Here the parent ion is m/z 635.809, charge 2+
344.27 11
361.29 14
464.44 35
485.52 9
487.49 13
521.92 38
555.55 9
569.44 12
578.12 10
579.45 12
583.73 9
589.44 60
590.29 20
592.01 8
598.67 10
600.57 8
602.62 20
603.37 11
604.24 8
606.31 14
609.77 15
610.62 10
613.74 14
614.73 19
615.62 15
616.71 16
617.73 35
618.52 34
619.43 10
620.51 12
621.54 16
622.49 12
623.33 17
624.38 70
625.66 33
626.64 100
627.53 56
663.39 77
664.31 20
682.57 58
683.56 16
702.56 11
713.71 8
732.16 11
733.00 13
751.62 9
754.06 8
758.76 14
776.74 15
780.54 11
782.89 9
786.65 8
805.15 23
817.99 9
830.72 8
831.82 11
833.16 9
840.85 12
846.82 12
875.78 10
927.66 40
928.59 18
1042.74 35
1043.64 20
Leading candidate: VEDPQLPMADR (99%)
Modifications: none | Formula: C53H87N15O19S | Calculated mass: 1269.6023 Da | Bond coverage: 6 of 10 | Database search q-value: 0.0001 | Observed mass: 1269.603 Da
Ions assigned: 344.27: b3, 361.29: y3, 464.44: y8²⁺, 521.92: y9²⁺, 569.44: b5, 589.44: y5, 590.29: y5+i, 626.64: prec-H2O²⁺, 682.57: b6, 683.56: b6+i, 702.56: y6, 830.72: y7, 927.66: y8, 928.59: y8+i, 1042.74: y9, 1043.64: y9+i

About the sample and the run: The material is from Selaginella moellendorffii. Conditions of this sample: run type: fraction series; material: green tissue; extract: native protein extract, size exclusion chromatography; fraction: SEC fraction 20. Peptides were produced with trypsin as the protease. Instrument: Orbitrap Fusion Lumos. Expect fragment mass errors of up to 0.5 m/z.